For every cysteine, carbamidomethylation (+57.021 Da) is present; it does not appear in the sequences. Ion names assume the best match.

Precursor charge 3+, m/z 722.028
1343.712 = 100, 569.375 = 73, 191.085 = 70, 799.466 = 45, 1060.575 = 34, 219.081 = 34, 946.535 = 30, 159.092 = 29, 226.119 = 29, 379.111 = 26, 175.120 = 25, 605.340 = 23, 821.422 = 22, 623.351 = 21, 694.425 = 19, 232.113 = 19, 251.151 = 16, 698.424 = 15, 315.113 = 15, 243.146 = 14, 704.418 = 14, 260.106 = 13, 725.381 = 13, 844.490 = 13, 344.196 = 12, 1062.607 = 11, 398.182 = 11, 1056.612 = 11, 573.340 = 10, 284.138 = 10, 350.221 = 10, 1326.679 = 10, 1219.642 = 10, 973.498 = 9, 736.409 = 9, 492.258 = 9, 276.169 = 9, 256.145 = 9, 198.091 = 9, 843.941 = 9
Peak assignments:
y1 +R	175.120
y5	569.375
y6 +E	698.424
y7 +T	799.466
y8 +F	946.535
y9 +N	1060.575
y11 +PW	1343.712
y12++ +K	736.409
y14++ +TN	843.941
y16++ +CV	973.498
b2 +M(ox)A	219.081
b3 +C	379.111
y11-NH3	1326.679
b3-CH4SO	315.113
a2	191.085
int(CV-CO)	232.113
int(NK)	243.146
int(PW-CO)	256.145
int(CV)	260.106
int(PW)	284.138
int(PWN)	398.182
imm W	159.092
Assignment: M(ox)ACVTNKPWNFTEPLLAR, probability 0.99
PTMs: oxidation on M1; Molecular formula: C96H150N26O27S2; Calculated mass: 2163.0605 Da; Backbone bonds with an ion: 11 of 17; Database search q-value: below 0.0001; Protein: Phosphoglycolate phosphatase (cbbZ2, Q1LIH7); Protein positions: 129-146

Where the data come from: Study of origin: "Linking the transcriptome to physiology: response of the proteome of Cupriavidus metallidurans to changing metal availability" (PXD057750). The sample comes from Cupriavidus metallidurans CH34. Sample conditions: medium: Tris-buffered mineral salt medium with sodium gluconate. Digestion was done with trypsin. Acquisition: HCD on Orbitrap Exploris 480.